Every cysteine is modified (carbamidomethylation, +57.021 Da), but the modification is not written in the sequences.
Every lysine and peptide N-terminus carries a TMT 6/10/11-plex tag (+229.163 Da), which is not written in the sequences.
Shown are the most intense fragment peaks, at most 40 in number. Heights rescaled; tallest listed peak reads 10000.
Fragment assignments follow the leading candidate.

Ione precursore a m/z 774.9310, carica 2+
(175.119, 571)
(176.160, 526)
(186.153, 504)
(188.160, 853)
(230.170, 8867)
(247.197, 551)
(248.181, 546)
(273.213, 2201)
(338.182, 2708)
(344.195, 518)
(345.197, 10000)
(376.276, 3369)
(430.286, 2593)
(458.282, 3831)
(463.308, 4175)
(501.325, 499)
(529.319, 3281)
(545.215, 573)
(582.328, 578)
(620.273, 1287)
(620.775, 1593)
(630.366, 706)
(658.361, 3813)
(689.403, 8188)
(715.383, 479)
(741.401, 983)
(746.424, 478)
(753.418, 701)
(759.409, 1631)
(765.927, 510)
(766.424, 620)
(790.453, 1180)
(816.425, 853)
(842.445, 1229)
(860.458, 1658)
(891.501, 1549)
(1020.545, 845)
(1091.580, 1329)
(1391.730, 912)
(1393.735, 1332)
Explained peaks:
230.170	whole tag
345.197	b1
376.276	y1
430.286	a2
458.282	b2
463.308	y2
501.325	a3
529.319	b3
630.366	a4
658.361	b4
689.403	y4
741.401	b5-H2O
759.409	b5
765.927	precursor-H2O++
766.424	precursor-NH3++
790.453	y5
842.445	b6-H2O
860.458	b6
891.501	y6
1020.545	y7
1091.580	y8
Peptide call: DIAETTPESK
Conf.: very high
Modified residues: only the fixed ones
Calculated monoisotopic mass: 1547.8448 Da
Share of listed intensity explained: 77%
Bonds covered: 8 of 9
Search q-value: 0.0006
Measured neutral mass: 1547.847 Da
Order taken from the database: P7-E8

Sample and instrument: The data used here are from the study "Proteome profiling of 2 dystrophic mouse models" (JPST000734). Sample origin: Mus musculus. Proteome profiling of tibialis anterior muscle from wild-type C57BL/6 mice and two dystrophin-deficient Duchenne muscular dystrophy models (mdx and mdx52) at three ages, with three mice per group. Each age was analysed as one TMT10 set containing all three genotypes, then fractionated by peptide isoelectric focusing. Recorded for this sample: strain: C57BL/6 background; material: tibialis anterior muscle; health: mixed: healthy and Duchenne muscular dystrophy models; multiplexed genotypes: wild type, mdx, mdx52 (3 mice each); fraction: IEF fraction 22. The sample was digested using trypsin. Setup: Q Exactive, HCD.